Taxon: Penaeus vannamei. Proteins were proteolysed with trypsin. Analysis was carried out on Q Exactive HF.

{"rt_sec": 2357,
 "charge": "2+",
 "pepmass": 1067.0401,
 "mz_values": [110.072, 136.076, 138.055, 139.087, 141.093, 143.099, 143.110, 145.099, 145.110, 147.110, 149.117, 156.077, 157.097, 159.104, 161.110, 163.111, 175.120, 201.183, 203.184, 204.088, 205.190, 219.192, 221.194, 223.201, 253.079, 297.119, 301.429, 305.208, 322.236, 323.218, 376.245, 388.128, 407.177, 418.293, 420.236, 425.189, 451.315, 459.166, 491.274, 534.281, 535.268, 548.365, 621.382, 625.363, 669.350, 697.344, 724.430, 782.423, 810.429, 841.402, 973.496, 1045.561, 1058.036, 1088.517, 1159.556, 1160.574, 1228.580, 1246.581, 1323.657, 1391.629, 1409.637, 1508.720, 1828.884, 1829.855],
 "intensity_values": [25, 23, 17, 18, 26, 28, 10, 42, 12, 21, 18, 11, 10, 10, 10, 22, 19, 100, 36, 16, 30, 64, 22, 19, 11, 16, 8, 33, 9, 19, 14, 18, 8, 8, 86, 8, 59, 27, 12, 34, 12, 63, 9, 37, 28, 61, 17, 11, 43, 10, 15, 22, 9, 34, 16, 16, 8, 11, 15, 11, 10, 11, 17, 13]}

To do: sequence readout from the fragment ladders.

The 2+ precursor ion, m/z 1067.0401, has neutral mass 2132.066 Da.

y series, C-terminal residue first, counted from water plus a proton (19.018):
y1 451.315: +432.297 = K(+304.21)
y 625.363: +174.048 = tentatively S + S
y 724.430: +99.067 = V
y 1045.561: +321.131 = an unassigned stretch
y 1160.574: +115.013 = D
y 1323.657: +163.083 = Y
From the last y ion up to MH+: 809.42 = an unassigned stretch

From a start of one proton (1.007), the b ions read from the N-terminal end:
b1 420.236: +419.229 = D with the terminal +304.21
b2 534.281: +114.045 = N
b3 697.344: +163.063 = Y
b4 810.429: +113.085 = L/I
b5 973.496: +163.067 = Y
b6 1088.517: +115.021 = D
b7 1159.556: +71.039 = A
b8 1246.581: +87.025 = S
b9 1409.637: +163.056 = Y
b10 1508.720: +99.083 = V
The gap from the last b ion to the whole peptide (MH+, less water) is 606.34, which corresponds to an unassigned stretch

Together the steps give (itraq8)-DNYLYDASYV[174.048]K(itraq8), with each open stretch written as its mass. L is written for L/I.

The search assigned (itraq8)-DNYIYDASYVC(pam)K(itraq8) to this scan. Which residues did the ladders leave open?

174.048 Da is C(pam), whose residues add up to 174.046.
Whole peptide: calculated 2132.071 Da, measured 2132.066.

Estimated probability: 90%
Fragment matches: 420.236 is b1, 697.344 is b3, 451.315 is y1, 810.429 is b4, 625.363 is y2, 534.281 is b2, 1088.517 is b6, 669.350 is a3, 136.076 is immonium Y, 1045.561 is y6, 724.430 is y3, 1159.556 is b7, 1160.574 is y7, 1323.657 is y8, 973.496 is b5, 1246.581 is b8, 1391.629 is b9-18, 1508.720 is b10, 1409.637 is b9, 1058.036 is parent-18(2+), 1228.580 is b8-18